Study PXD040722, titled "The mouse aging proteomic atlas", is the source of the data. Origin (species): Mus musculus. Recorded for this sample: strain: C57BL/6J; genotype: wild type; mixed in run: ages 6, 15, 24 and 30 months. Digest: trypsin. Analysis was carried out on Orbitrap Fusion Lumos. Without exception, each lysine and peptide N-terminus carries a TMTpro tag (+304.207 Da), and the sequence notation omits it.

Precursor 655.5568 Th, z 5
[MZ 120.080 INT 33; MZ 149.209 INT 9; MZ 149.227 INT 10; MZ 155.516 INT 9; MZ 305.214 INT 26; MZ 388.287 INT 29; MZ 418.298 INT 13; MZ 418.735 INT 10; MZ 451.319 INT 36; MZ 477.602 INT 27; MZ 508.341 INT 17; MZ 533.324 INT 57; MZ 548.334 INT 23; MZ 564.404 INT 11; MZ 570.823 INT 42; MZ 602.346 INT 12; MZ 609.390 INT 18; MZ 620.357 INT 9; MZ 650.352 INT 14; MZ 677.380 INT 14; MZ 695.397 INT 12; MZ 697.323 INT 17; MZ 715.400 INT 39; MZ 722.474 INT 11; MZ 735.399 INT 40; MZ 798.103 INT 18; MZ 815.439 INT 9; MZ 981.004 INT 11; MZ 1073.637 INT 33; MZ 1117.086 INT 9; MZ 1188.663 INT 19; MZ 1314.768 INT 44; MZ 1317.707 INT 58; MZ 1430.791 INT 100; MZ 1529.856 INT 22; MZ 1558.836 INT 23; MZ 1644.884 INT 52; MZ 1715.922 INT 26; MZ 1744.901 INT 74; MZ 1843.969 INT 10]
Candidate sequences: {"IDW[Oxidation]FKDEADVLEDDRTHIK": "90%"}
Modifications: oxidation on W3; Chemical formula: C128[13C]21H232N30[15N]6O45; Precursor error: -0.7 ppm; Bonds covered: 15 of 18; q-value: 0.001; Protein: Titin (Ttn, A2ASS6); Protein positions: 18639-18657; Residues the ladder does not order: D14-H17
Annotated peaks:
120.080: imm. F
305.214: tag ion
418.298: b1
451.319: y1
477.602: y9+++
533.324: b2
548.334: KD internal
564.404: y2
650.352: y8-H2O++
677.380: KDE internal
715.400: b6++
735.399: b3
798.103: y15+++
815.439: b8++
1073.637: y6
1188.663: y7
1314.768: b5
1317.707: y8
1430.791: y9
1529.856: y10
1558.836: b7
1644.884: y11
1715.922: y12
1744.901: b9
1843.969: b10